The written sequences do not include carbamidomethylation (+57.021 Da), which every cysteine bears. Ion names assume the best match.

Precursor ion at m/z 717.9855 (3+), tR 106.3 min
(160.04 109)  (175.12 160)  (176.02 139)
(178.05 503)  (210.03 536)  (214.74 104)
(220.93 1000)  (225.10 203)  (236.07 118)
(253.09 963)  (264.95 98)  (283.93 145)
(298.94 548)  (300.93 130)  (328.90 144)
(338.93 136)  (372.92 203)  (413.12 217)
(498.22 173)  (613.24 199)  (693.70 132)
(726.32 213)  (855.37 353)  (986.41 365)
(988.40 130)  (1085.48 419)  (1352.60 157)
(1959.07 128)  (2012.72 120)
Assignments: 175.12 (y1) | 225.10 (a2) | 253.09 (b2) | 413.12 (b3) | 498.22 (y3) | 613.24 (y4) | 726.32 (y5) | 855.37 (y6) | 986.41 (y7) | 1085.48 (y8)
Proposed peptide: DHCMAGKGPIVMELDCYR (0.99)
PTMs: only the fixed ones
Chemical formula: C89H142N26O28S4
Calculated monoisotopic mass: 2150.9370 Da
Precursor mass error: -1.1 ppm
Intensity explained: 42%
Cleavages seen: 9 of 17
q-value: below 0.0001
Taxon: Leishmania tarentolae

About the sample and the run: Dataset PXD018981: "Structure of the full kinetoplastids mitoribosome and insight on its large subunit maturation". Organisms in this study: Leishmania tarentolae and Trypanosoma cruzi cruzi. Digestion protease: trypsin. Spectra were acquired on Q Exactive.